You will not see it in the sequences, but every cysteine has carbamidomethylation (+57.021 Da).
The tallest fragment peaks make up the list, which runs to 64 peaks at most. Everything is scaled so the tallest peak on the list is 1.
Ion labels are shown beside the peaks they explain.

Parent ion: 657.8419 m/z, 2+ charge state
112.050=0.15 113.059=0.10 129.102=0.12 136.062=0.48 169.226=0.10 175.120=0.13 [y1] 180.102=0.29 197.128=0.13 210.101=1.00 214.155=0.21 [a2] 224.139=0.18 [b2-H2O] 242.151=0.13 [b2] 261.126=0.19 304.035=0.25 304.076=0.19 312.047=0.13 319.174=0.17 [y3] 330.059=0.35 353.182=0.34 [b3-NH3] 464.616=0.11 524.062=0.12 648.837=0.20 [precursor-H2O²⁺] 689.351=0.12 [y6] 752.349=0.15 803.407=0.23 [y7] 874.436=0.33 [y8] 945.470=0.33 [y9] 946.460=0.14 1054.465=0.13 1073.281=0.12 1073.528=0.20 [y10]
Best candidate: QLQAANEQLGSR, 0.99
Mods: none | Molecular formula: C53H91N19O20 | Calculated monoisotopic mass: 1313.6688 Da | Precursor error: +0.4 ppm | Matched intensity: 38% | Cleavages seen: 7 of 11 | Stretches of unproven order: Q1-L2, E7-L9, G10-S11

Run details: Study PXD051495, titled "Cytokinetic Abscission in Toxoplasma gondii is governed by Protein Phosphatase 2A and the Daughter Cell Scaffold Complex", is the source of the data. The biological material was derived from Toxoplasma gondii. The digest was prepared with trypsin. What were the spectra measured on? Q Exactive HF.